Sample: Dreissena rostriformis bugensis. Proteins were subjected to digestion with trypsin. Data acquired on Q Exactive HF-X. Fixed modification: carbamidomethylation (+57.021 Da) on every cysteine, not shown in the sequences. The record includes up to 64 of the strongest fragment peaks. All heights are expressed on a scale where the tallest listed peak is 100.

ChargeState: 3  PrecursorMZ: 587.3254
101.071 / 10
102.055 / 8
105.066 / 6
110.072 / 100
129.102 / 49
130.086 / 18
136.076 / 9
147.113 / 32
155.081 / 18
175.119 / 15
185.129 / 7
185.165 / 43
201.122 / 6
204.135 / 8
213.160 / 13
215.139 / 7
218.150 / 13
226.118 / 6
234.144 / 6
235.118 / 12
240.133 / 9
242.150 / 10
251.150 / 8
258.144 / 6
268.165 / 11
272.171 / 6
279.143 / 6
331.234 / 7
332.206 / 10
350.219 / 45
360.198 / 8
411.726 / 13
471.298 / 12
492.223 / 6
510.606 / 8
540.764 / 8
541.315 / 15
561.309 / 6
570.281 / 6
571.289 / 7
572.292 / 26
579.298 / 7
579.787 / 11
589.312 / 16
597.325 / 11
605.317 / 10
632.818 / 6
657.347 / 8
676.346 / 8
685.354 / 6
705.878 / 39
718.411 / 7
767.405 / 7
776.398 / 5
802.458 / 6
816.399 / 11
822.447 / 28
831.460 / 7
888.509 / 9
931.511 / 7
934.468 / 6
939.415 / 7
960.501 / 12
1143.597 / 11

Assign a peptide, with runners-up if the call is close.
#1 VIHPGLPSHPQHELAK (0.99)

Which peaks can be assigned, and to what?
immonium Q: 101.07
immonium E: 102.06
immonium H: 110.07
y1-H2O: 129.10
y1-NH3: 130.09
y1: 147.11
int(PG): 155.08
int(LA): 185.13
a2: 185.17
y2-NH3: 201.12
b2: 213.16
y2: 218.15
int(PQ): 226.12
int(HP): 235.12
int(IH): 251.15
int(PGL): 268.17
y3: 331.23
b3-H2O: 332.21
b3: 350.22
y7 2+: 411.73
int(PQHE): 492.22
int(PGLPSH): 589.31
y12 2+: 657.35
y13 2+: 705.88
y7: 822.45
y10: 1143.60